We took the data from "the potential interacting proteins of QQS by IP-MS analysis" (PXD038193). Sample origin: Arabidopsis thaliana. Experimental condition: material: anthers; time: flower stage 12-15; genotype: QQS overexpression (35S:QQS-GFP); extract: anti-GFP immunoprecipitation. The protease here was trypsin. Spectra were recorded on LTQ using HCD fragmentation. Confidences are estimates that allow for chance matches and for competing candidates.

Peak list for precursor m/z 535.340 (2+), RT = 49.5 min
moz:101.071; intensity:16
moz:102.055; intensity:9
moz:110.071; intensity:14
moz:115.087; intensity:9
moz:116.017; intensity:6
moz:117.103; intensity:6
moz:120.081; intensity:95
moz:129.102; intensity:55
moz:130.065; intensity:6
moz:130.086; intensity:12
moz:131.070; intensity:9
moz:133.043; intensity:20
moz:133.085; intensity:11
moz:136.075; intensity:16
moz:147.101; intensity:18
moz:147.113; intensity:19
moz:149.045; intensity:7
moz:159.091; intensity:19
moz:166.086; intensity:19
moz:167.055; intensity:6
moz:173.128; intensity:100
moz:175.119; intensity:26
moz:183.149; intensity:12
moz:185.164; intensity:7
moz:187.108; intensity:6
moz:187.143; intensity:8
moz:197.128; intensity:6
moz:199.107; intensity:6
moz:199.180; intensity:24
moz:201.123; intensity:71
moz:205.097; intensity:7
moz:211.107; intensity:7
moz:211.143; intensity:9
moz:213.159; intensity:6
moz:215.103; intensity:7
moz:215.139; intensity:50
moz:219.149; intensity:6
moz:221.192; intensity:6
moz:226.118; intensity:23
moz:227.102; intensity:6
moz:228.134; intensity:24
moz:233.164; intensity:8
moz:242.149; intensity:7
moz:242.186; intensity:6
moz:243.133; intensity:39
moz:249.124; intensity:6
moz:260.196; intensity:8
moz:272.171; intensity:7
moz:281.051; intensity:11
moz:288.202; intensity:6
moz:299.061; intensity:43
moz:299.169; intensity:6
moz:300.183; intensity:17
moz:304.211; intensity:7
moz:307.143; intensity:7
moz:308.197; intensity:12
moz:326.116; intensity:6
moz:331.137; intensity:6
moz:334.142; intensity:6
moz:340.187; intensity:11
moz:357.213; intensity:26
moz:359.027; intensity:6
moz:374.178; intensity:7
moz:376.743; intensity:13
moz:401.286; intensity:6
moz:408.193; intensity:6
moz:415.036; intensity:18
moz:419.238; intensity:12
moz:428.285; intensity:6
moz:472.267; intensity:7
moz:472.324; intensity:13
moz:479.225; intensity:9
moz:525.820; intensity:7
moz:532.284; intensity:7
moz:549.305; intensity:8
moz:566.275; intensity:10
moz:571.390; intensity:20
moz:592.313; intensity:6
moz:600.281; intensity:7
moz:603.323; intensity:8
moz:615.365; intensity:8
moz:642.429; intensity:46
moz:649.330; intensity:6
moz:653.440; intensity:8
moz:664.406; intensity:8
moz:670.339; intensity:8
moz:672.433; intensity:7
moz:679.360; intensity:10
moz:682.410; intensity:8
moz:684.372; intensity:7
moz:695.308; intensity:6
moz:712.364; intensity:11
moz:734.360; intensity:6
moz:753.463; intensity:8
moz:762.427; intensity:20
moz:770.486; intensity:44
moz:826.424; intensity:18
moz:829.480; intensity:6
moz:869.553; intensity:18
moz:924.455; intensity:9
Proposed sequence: SLVQAVALLR (near certain, 99%)
Calculated monoisotopic mass: 1068.6655 Da; Bonds covered: 8 of 9; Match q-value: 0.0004; Observed mass: 1068.665 Da; Cleavage: one end was not made by the enzyme
Fragment matches: 101.07: immonium Q | 173.13: a2 | 175.12: y1 | 201.12: b2 | 242.15: internal AVA | 288.20: y2 | 299.17: internal VQA | 401.29: y3 | 472.32: y4 | 571.39: y5 | 642.43: y6 | 753.46: y7-NH3 | 770.49: y7 | 869.55: y8